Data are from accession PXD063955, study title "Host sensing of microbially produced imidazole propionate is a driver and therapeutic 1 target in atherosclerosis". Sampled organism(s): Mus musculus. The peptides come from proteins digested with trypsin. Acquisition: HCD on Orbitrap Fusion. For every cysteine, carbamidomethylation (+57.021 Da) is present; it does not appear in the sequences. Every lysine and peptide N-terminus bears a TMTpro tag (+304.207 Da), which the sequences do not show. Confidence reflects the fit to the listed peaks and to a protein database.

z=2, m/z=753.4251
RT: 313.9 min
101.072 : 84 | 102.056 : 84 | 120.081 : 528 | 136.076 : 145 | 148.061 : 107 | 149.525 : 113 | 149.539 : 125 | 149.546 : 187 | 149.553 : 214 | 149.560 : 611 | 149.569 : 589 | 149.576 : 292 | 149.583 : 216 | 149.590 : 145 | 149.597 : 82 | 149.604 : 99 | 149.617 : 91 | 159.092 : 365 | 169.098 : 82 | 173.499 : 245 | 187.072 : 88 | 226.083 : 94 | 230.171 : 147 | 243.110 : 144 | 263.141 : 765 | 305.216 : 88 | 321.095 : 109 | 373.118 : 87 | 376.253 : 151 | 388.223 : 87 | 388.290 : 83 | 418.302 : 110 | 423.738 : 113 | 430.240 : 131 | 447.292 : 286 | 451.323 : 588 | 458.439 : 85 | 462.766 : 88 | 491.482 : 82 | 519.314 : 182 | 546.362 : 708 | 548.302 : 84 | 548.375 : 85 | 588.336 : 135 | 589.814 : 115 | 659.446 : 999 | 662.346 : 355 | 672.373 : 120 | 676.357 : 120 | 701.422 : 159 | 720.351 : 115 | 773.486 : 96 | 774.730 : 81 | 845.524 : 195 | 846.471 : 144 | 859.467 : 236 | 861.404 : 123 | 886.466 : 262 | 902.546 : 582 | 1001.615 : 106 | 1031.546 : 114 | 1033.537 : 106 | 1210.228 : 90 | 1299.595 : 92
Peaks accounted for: [(263.141, "y(2)"), (376.253, "b(1)"), (447.292, "b(2)"), (546.362, "b(3)"), (659.446, "b(4)"), (845.524, "b(5)"), (902.546, "b(6)"), (1001.615, "b(7)"), (101.072, "imm(Q)"), (120.081, "imm(F)"), (159.092, "imm(W)"), (305.216, "intact tag")]
Proposed sequence: AAVLWGVNQPF, 99%
Matched intensity: 37%
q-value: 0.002
Protein: All-trans-retinol dehydrogenase [NAD(+)] ADH7 (Adh7, Q64437)
Location: 12-22
Specificity: one end was not made by the enzyme
Order taken from the database: N8-Q9, P10-F11